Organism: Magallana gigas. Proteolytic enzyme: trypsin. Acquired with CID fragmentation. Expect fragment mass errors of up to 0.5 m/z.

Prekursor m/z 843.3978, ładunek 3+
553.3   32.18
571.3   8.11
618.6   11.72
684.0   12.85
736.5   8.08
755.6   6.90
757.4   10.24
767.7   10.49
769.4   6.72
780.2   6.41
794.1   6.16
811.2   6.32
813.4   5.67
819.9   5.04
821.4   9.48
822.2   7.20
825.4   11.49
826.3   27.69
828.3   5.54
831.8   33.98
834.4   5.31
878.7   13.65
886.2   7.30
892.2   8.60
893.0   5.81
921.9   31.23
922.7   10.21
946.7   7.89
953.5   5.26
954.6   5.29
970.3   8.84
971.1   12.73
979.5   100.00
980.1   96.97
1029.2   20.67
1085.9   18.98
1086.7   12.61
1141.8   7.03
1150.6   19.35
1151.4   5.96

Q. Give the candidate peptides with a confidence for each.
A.
1) EVENVDSNQFMDTHIFVTQFK | 0.99

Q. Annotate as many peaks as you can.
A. 553.3 is b5-H2O; 571.3 is b5; 618.6 is y10^2+; 684.0 is y11^2+; 757.4 is y12^2+; 767.7 is y19^3+; 769.4 is y6; 821.4 is y13^2+; 878.7 is y14^2+; 921.9 is y15^2+; 979.5 is y16^2+; 1029.2 is y17^2+; 1085.9 is y18^2+; 1150.6 is y19^2+